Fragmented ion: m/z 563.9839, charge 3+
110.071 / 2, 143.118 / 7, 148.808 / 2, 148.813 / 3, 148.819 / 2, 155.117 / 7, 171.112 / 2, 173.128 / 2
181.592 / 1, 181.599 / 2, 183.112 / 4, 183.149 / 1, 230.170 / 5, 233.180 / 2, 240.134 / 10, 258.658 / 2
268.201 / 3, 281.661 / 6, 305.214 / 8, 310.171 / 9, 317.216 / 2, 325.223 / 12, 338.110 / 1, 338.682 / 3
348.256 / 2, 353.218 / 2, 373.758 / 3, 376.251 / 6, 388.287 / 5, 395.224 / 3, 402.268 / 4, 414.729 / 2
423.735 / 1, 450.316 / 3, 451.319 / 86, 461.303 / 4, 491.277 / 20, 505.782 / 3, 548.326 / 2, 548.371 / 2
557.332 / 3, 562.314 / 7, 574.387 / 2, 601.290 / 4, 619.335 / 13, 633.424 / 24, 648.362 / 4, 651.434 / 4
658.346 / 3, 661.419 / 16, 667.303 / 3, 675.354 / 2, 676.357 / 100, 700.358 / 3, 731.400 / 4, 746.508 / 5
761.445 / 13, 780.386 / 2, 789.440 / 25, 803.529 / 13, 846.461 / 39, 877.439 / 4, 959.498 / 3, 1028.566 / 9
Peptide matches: {"[TMTpro]-ADAGGLGIS[Phospho]IK[TMTpro]": "99%"}
PTMs: a TMTpro tag on the N-terminus, phosphorylation on S9 and a TMTpro tag on K11
Chemical formula: C59[13C]14H127N14[15N]4O24P
Theoretical neutral mass: 1688.9359 Da
Mass error: -3.6 ppm
Matched intensity: 73%
Protein's organism: Mus musculus
Residues the ladder does not order: S9-I10
Labelled peaks:
110.071 / 2 ?, 143.118 / 7 GL-CO internal, 148.808 / 2 ?, 148.813 / 3 ?, 148.819 / 2 ?, 155.117 / 7 ?, 171.112 / 2 GL internal, 173.128 / 2 ?
181.592 / 1 ?, 181.599 / 2 ?, 183.112 / 4 ?, 183.149 / 1 ?, 230.170 / 5 ?, 233.180 / 2 ?, 240.134 / 10 ?, 258.658 / 2 ?
268.201 / 3 ?, 281.661 / 6 ?, 305.214 / 8 cleaved tag, 310.171 / 9 ?, 317.216 / 2 y3-H3PO4++, 325.223 / 12 ?, 338.110 / 1 GIS[Phospho] internal, 338.682 / 3 ?
348.256 / 2 a1, 353.218 / 2 ?, 373.758 / 3 y4-H3PO4++, 376.251 / 6 b1, 388.287 / 5 ?, 395.224 / 3 ?, 402.268 / 4 y5-H3PO4++, 414.729 / 2 ?
423.735 / 1 ?, 450.316 / 3 ?, 451.319 / 86 y1, 461.303 / 4 ?, 491.277 / 20 b2, 505.782 / 3 ?, 548.326 / 2 ?, 548.371 / 2 ?
557.332 / 3 ?, 562.314 / 7 b3, 574.387 / 2 ?, 601.290 / 4 ?, 619.335 / 13 b4, 633.424 / 24 y3-H3PO4, 648.362 / 4 a5, 651.434 / 4 ?
658.346 / 3 b5-H2O, 661.419 / 16 ?, 667.303 / 3 ?, 675.354 / 2 ?, 676.357 / 100 b5, 700.358 / 3 ?, 731.400 / 4 y3, 746.508 / 5 y4-H3PO4
761.445 / 13 a6, 780.386 / 2 ?, 789.440 / 25 b6, 803.529 / 13 y5-H3PO4, 846.461 / 39 b7, 877.439 / 4 ?, 959.498 / 3 ?, 1028.566 / 9 b9-H3PO4

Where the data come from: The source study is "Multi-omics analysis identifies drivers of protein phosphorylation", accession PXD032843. Taxon: Mus musculus. Recorded for this sample: strain: Collaborative Cross strains (mixed in multiplex); material: heart; treatment: fasted 6 hours; extract: Fe-NTA phosphopeptide enrichment; multiplexed samples: male and female mice of 58 Collaborative Cross strains plus pooled reference. Peptides were produced with trypsin as the protease. For these spectra the fragmentation method was HCD.